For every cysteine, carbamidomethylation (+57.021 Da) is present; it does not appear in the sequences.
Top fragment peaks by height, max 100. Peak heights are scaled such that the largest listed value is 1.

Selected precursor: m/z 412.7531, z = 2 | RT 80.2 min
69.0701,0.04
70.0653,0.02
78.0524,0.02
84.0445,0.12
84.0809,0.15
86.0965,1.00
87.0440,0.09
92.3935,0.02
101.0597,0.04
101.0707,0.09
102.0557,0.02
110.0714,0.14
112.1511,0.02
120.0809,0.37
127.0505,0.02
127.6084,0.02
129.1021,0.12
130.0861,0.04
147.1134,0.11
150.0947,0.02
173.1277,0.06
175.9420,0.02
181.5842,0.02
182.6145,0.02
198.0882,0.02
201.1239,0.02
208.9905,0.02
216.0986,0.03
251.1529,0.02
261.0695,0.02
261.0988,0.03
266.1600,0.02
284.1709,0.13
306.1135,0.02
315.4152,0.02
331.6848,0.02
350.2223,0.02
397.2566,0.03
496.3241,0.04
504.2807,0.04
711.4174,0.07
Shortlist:
1. ISQVIHK: 0.99
Modifications: none; Chemical formula: C37H65N11O10; Mass error: +0.1 ppm; Bonds covered: 6 of 6; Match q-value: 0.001; Organism: Helicobacter pylori; Precursor neutral mass: 823.492 Da; Stretches of unproven order: none
What each peak is: 84.0445 is imm(Q-NH3); 84.0809 is imm(K-NH3); 86.0965 is imm(L/I); 101.0707 is imm(Q); 110.0714 is imm(H); 129.1021 is y1-H2O; 130.0861 is y1-NH3; 147.1134 is y1; 173.1277 is a2; 198.0882 is internal SQ-H2O; 201.1239 is b2; 216.0986 is internal SQ; 251.1529 is internal IH; 266.1600 is y2-H2O; 284.1709 is y2; 350.2223 is internal VIH; 397.2566 is y3; 496.3241 is y4; 711.4174 is y6

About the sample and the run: Recorded for this sample: organism: Helicobacter pylori. Digestion: trypsin.